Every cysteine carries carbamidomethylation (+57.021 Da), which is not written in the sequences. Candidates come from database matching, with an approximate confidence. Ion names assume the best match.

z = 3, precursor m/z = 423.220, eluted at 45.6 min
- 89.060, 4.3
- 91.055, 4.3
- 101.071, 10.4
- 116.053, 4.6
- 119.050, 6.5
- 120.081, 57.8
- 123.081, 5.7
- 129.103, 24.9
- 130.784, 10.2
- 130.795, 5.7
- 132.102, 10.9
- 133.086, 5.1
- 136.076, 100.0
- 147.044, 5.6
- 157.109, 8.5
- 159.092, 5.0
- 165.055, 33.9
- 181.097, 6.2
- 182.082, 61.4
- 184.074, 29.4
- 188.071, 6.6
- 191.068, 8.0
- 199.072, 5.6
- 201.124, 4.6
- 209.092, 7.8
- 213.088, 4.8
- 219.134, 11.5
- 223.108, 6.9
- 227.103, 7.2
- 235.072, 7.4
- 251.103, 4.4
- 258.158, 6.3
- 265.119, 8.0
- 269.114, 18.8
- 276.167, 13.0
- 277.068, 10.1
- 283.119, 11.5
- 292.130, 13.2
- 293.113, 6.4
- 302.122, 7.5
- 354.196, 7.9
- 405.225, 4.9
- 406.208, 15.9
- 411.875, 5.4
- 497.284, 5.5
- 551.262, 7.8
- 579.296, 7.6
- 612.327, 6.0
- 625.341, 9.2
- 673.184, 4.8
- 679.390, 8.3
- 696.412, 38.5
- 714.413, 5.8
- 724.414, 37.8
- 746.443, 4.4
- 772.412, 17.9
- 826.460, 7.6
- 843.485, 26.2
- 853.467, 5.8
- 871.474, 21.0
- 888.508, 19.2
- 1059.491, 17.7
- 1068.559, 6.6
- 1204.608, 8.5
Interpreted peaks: y1 182.082, y2 269.114, b4 497.284, b5 625.341, b6 724.414, b7 871.474, y2-H2O 251.103, b6-NH3++ 354.196, b7-H2O 853.467, b9-H2O 1068.559, a6 696.412, a7 843.485, immonium Q 101.071, immonium F 120.081, immonium Y 136.076
Call: RKPDQVFQSY
Confidence in the match: very high, 99%
Mods: none; Matched intensity: 47%; Neutral mass: 1266.638 Da; Order taken from the database: R1-D4

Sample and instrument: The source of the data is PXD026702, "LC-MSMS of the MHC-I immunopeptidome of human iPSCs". This one is from Homo sapiens. The spectra come from peptides that were not subjected to protease digestion. MS instrument: Q Exactive HF.